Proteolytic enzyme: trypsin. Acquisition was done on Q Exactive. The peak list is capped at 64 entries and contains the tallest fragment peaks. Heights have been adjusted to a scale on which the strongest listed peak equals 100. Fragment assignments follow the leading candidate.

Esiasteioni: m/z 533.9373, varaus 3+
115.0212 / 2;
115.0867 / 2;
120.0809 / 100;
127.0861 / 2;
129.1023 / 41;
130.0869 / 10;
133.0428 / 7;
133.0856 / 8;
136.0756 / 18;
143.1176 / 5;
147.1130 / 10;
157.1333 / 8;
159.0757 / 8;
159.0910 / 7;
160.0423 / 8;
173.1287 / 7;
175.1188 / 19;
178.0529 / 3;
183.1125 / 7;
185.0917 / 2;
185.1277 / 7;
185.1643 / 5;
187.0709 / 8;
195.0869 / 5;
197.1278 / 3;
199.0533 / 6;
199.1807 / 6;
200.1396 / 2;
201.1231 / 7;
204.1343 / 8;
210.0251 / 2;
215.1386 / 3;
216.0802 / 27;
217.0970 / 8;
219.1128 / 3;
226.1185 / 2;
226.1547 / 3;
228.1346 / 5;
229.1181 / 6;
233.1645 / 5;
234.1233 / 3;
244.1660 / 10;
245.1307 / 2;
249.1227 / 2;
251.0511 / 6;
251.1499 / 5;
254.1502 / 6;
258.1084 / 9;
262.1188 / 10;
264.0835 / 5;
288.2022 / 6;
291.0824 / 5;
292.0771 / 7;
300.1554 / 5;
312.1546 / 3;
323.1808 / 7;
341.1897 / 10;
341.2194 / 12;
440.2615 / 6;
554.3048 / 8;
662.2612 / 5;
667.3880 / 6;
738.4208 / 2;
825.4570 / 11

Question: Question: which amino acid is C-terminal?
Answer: Lysine (K).

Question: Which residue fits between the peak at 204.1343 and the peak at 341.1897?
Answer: That is a gap of 137.0554, so it matches histidine (H) (residue mass 137.0589).

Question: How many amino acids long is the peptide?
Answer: It has 15 residues.

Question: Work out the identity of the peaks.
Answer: [(129.1023, "y1-H2O"), (130.0869, "y1-NH3"), (133.0428, "a1"), (147.1130, "y1"), (204.1343, "y2"), (264.0835, "a2"), (292.0771, "b2"), (323.1808, "y3-H2O"), (341.1897, "y3"), (440.2615, "y4"), (554.3048, "y5"), (662.2612, "b6"), (667.3880, "y6"), (738.4208, "y7"), (825.4570, "y8")]

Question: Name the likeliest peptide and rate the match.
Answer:
1. C[Carbamidomethyl]MLDAALSALNVHGK (99%)

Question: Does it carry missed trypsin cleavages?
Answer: Missed cleavages: none.